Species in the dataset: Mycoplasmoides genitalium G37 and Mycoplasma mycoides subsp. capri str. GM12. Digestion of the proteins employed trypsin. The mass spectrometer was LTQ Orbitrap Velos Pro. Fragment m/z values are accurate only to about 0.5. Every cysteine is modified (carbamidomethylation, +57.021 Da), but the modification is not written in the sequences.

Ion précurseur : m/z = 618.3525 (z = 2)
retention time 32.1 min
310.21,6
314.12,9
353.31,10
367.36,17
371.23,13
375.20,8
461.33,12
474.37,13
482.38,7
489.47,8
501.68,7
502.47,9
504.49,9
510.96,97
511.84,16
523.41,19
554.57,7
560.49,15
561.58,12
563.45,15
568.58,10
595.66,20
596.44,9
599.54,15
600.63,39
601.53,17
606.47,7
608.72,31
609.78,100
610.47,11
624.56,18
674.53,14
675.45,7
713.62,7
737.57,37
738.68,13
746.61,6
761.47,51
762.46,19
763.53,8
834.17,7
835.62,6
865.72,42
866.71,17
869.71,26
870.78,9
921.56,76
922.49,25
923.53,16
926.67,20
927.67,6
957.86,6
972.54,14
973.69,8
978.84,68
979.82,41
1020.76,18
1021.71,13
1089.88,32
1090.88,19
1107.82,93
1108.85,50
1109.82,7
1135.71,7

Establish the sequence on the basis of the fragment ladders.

In neutral form, the 2+ precursor at m/z 618.3525 has a mass of 1234.690 Da.

Stepping through the y ions from the C-terminus, beginning from water plus a proton (19.018):
y ion 367.36: +348.34 = residues not identified by this step
y ion 523.41: +156.05 = a gap that may be R, or G + V (this step gives no order)
y ion 624.56: +101.15 = T
y ion 737.57: +113.01 = L/I
y ion 865.72: +128.15 = K/Q
y ion 978.84: +113.12 = L/I
y ion 1107.82: +128.98 = E
From the end of the y ladder to the whole peptide (MH+): 127.88 = K/Q

b ladder, read from the N-terminal end, beginning with a proton (1.007):
b ion 713.62: +712.61 = residues not identified by this step
b ion 869.71: +156.09 = a gap that may be R, or G + V (this step gives no order)
b ion 926.67: +56.96 = G
b ion 1089.88: +163.21 = Y
Step from the last b ion to MH+ less water: 127.81 = K/Q

From these steps alone: (K/Q)EL(K/Q)LT<156.09>GY(K/Q). Read L as L or I.

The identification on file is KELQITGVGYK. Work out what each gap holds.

GV weighs 156.090, for the gap of 156.09.
Its calculated mass is 1234.692 Da, and the precursor gives 1234.690.

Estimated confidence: very high
Labelled peaks: b(3)-18 (353.31), y(3) (367.36), b(4)-17 (482.38), y(5) (523.41), y(10)^2 (554.57), y(6)-18 (606.47), precursor-18^2 (609.78), y(6) (624.56), b(6) (713.62), y(7) (737.57), y(7) isotope (738.68), y(8) (865.72), y(8) isotope (866.71), b(8) (869.71), b(8) isotope (870.78), b(9) (926.67), b(9) isotope (927.67), y(9) (978.84), y(9) isotope (979.82), b(10) (1089.88), b(10) isotope (1090.88), y(10) (1107.82), y(10) isotope (1108.85)